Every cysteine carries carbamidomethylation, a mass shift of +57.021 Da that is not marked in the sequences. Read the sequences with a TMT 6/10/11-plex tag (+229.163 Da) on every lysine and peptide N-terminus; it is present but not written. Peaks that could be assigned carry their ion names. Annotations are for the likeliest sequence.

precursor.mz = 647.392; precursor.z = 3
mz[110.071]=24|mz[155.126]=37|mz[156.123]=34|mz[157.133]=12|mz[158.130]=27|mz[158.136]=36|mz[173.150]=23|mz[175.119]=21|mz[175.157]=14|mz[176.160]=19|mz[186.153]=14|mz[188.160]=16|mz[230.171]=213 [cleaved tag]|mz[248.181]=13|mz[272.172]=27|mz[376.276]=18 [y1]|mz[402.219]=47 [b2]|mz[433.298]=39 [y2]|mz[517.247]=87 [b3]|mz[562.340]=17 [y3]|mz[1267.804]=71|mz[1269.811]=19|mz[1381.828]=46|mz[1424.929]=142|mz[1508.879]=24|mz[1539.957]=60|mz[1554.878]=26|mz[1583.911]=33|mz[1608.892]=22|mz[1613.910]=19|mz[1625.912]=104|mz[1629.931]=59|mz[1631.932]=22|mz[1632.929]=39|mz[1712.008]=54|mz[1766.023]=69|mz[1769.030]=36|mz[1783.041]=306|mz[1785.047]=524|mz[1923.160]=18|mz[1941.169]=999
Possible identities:
#1 GDDFKKEGK (confidence 90%)
Mods: only the fixed ones | Chemical formula: C76[13C]16H150N16[15N]4O24 | Calculated mass: 1939.1550 Da | Explained intensity: 12% | Bonds covered: 5 of 8 | Protein match: UBX domain-containing protein 4 (UBXN4, Q92575) | Protein positions: 475-483 | Measured neutral mass: 1939.154 Da | Order not shown by the fragments: G1-D2, F4-K6

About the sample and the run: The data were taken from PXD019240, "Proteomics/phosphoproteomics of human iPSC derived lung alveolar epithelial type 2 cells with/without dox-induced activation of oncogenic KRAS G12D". The biological source of the sample is Homo sapiens. Sample details: strain: iPSC line with NKX2-1 GFP and SFTPC tdTomato reporters; material: iPSC-derived alveolar epithelial type 2 cells; genotype: doxycycline-inducible KRAS G12D in AAVS1; extract: whole proteome; tmt mix: doxycycline vs vehicle. Cleaved with trypsin. Instrument of acquisition: Q Exactive HF-X. Multiply charged fragments may be listed at their singly charged m/z, since the data were charge-deconvoluted.